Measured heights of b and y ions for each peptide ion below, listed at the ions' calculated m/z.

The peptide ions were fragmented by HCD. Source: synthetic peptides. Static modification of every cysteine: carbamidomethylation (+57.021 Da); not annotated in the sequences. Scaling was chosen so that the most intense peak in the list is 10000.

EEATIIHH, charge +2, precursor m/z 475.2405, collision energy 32
```text
156.077 <10000> y1
259.092 <3501> b2
293.136 <6699> y2
310.679 <1400> y5^2+
406.220 <7500> y3
519.304 <6401> y4
620.352 <4800> y5
691.389 <4299> y6
820.431 <900> y7
```

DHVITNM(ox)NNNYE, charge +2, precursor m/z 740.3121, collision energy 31
```text
148.060 <1200> y1
253.093 <7900> b2
311.124 <4399> y2
352.162 <10000> b3
414.189 <700> b7^2+
425.167 <300> y3
465.246 <4600> b4
528.232 <1200> b9^2+
566.293 <1500> b5
585.254 <1899> b10^2+
653.253 <400> y5
666.786 <1700> b11^2+
680.336 <1400> b6
827.372 <1600> b7
941.415 <1000> b8
1055.458 <1200> b9
1169.500 <2400> b10
```

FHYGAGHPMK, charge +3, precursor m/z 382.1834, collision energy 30
```text
147.113 <5200> y1
188.107 <1500> y3^2+
256.636 <300> y4^2+
278.153 <3701> y2
285.135 <10000> b2
320.665 <200> y6^2+
349.176 <900> y7^2+
375.206 <9102> y3
385.672 <900> b7^2+
430.708 <1200> y8^2+
448.198 <1200> b3
499.237 <700> y9^2+
512.265 <300> y4
569.286 <1100> y5
633.278 <2200> b6
640.324 <1400> y6
697.345 <5200> y7
770.337 <1100> b7
860.408 <600> y8
```